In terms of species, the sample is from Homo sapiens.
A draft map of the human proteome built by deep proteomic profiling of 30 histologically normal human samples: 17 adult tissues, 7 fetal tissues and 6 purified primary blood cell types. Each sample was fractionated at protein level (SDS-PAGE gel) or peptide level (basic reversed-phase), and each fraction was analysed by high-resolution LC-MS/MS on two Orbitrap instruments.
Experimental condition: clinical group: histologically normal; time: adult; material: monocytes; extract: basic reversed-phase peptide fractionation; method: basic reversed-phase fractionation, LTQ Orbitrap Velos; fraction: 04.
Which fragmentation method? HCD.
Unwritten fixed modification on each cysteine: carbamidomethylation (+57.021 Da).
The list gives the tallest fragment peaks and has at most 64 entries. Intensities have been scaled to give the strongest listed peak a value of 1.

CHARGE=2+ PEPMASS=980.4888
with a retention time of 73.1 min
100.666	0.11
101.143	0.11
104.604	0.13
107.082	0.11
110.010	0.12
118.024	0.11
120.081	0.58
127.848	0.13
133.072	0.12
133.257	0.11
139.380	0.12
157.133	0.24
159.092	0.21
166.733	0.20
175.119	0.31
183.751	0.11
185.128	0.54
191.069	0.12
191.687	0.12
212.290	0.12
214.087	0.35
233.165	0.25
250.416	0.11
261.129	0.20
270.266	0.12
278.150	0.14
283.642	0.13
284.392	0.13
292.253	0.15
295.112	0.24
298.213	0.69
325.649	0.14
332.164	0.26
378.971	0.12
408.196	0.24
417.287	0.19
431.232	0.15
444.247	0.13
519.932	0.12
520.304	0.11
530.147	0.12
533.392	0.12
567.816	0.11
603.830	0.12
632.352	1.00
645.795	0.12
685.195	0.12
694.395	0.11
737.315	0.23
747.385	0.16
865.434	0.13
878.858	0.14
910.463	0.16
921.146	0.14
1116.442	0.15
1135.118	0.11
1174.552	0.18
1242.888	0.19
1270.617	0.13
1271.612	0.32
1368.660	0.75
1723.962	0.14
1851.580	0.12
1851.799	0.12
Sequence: LALFM[Oxidation]PPTYYDAWSLR (confidence 99%)
Modified residues: oxidation on M5
Elemental formula: C94H134N20O24S
Monoisotopic mass: 1958.9601 Da
Species: Homo sapiens
Observed mass: 1958.963 Da
Matched peaks:
632.352	y5
1368.660	y11
298.213	b3
120.081	F immonium
185.128	b2
1271.612	y10
175.119	y1
408.196	internal-LFM[Oxidation]
157.133	a2
737.315	internal-PPTYYD
159.092	W immonium
1174.552	y9
747.385	y6